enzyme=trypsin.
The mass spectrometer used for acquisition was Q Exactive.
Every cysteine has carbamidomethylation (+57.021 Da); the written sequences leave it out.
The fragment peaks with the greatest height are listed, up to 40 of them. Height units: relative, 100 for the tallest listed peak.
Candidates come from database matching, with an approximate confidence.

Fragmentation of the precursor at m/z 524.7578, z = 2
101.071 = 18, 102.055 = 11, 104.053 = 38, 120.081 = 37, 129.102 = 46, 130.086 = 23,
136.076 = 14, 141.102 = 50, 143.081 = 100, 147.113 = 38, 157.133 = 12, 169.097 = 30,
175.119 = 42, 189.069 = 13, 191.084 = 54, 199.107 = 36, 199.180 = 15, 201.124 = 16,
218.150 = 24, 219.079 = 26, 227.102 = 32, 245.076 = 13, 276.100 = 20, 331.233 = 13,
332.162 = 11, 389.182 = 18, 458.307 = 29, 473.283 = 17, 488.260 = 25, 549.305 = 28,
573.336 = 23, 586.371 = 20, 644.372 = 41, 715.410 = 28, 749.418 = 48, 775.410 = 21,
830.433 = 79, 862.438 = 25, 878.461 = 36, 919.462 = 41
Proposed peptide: SMDEINALR, near certain, 99%
Error: -0.8 ppm; Explained intensity: 26%; Backbone bonds with an ion: 5 of 8; Observed mass: 1047.501 Da; Order not shown by the fragments: S1-M2, N6-L8
Ion assignments: 175.119 y1, 473.283 y4, 586.371 y5, 715.410 y6, 830.433 y7, 219.079 b2, 191.084 a2, 102.055 imm. E, 104.053 imm. M
Further peaks fit a co-eluting peptide: APESISMLAK (2+, m/z 523.78): 147.113 y1, 169.097 b2, 218.150 y2, 331.233 y3, 549.305 y5, 749.418 y7, 878.461 y8